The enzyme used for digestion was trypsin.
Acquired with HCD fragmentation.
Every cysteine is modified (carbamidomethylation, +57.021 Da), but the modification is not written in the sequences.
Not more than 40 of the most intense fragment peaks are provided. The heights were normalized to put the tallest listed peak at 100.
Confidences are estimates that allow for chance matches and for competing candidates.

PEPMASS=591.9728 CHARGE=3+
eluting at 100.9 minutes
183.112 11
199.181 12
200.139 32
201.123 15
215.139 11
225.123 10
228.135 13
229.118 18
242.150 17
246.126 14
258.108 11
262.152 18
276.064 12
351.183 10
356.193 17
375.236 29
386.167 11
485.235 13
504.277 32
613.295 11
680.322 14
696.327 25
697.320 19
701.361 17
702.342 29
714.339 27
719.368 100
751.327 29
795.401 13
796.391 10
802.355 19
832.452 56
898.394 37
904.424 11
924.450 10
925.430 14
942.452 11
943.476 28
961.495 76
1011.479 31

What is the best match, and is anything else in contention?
{"NLQEQTVQ(+0.98)LQSELSR": "confident, 99%"}

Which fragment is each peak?
* 719.368 = y6
* 961.495 = y8
* 832.452 = y7
* 200.139 = a2
* 504.277 = y4
* 375.236 = y3
* 702.342 = y6-NH3
* 943.476 = y8-H2O
* 714.339 = b6
* 696.327 = b6-H2O
* 697.320 = b6-NH3
* 262.152 = y2
* 229.118 = int(VQ(+0.98))
* 242.150 = int(LQ)
* 356.193 = b3
* 701.361 = y6-H2O
* 201.123 = int(TV)
* 925.430 = b8-NH3
* 228.135 = b2
* 795.401 = b7-H2O
* 485.235 = b4
* 942.452 = b8
* 258.108 = int(QE)
* 183.112 = int(TV-H2O)
* 386.167 = int(QEQ)
* 613.295 = b5
* 924.450 = b8-H2O
* 351.183 = y6-H2O^2

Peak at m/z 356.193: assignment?
The ion observed at m/z 356.193 is b3. It represents the first 3 residues (NLQ), charge 1+.

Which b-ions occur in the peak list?
b2, b3, b4, b5, b6 and b8.

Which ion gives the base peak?
m/z 719.368: y6, the last 6 residues (QSELSR), charge 1+.